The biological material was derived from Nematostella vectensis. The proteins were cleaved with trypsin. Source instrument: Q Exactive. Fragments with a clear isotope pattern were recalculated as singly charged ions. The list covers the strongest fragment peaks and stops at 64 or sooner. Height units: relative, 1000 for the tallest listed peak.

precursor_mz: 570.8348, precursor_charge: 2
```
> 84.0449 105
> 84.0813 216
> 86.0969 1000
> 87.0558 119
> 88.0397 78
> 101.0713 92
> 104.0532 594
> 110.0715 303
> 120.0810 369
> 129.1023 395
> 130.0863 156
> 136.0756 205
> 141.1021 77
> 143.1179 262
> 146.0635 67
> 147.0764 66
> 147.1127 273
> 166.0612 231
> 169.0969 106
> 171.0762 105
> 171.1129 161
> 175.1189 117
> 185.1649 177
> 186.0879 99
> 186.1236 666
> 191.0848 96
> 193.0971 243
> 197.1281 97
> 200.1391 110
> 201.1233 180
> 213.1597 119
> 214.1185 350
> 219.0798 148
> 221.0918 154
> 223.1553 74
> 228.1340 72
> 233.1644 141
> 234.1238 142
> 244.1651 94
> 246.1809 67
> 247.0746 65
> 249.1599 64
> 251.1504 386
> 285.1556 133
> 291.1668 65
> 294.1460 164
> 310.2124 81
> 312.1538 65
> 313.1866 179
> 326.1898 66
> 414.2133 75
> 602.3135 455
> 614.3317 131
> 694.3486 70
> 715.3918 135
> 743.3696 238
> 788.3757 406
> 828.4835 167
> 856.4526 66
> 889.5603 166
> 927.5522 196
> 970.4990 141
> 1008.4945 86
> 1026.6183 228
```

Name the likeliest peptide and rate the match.
NVVLIPVDGSK
Reliability: very strong

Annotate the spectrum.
{"84.08": "imm. K-NH3", "86.10": "imm. L/I", "87.06": "a1", "88.04": "imm. D", "129.10": "y1-H2O", "130.09": "y1-NH3", "147.11": "y1", "186.12": "a2", "214.12": "b2", "291.17": "y3", "310.21": "internal IPV", "312.15": "internal PVD", "313.19": "b3", "602.31": "y6", "715.39": "y7", "828.48": "y8", "927.55": "y9", "1026.62": "y10"}

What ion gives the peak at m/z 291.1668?
The identity of the m/z 291.1668 peak is y3: the last 3 residues (GSK), charge 1+.

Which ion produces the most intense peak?
What appears at m/z 86.0969 is imm. L/I, namely the immonium ion of leucine or isoleucine.

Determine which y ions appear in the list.
y1, y3, y6, y7, y8, y9 and y10.

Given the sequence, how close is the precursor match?
The m/z should be 570.8348 in theory, so the error is 0.0 ppm.